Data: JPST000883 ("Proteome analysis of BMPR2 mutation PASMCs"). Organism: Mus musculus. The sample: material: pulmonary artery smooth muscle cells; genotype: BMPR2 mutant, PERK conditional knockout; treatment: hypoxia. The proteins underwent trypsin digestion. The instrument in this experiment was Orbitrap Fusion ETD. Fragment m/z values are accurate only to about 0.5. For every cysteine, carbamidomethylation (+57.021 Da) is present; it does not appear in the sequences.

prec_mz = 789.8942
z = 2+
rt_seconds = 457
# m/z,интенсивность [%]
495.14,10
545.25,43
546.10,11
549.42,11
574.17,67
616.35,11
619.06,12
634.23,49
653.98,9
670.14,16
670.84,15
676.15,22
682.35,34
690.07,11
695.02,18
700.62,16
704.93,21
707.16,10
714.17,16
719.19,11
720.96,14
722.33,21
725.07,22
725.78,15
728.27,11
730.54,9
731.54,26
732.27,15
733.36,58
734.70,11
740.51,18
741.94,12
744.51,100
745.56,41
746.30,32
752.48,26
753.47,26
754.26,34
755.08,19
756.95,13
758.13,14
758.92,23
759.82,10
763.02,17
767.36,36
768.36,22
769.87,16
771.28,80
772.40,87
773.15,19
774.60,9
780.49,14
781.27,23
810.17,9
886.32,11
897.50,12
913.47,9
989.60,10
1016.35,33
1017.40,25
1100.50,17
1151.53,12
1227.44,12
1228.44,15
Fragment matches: y5 (545.25), y5 isotope (546.10), y11^2 (670.84), y6 (682.35), b7 (897.50), y10 (1227.44)
Top candidate: THIQECKHPSVSR [0.90]
PTMs: only the fixed ones
Molecular formula: C65H107N23O21S
Share of listed intensity explained: 9%
Cleavages seen: 4 of 12
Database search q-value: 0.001
Protein match: Mucolipin-1 (Mcoln1, Q99J21)
Location: 279-291
Precursor neutral mass: 1577.774 Da